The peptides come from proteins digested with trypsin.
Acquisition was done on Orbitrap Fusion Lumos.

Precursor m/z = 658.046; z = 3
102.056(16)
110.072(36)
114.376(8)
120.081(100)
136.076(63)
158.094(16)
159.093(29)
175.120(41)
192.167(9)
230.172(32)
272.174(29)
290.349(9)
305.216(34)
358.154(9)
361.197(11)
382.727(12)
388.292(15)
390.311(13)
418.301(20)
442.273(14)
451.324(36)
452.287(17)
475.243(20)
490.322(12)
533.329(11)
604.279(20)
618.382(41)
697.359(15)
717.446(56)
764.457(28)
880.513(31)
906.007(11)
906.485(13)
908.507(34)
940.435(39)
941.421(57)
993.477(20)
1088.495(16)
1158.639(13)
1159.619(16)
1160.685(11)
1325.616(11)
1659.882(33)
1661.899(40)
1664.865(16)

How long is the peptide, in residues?
It has 10 residues.

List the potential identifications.
1) (tmtpro)-LK(tmtpro)ELFEENWR: firm, 99%

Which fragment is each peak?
{"175.120": "y1", "361.197": "y2", "475.243": "y3", "604.279": "y4", "993.477": "y7", "418.301": "b1", "490.322": "b3^2+", "158.094": "y1-NH3", "390.311": "a1", "102.056": "Imm-E", "120.081": "Imm-F", "159.093": "Imm-W", "305.216": "intact tag"}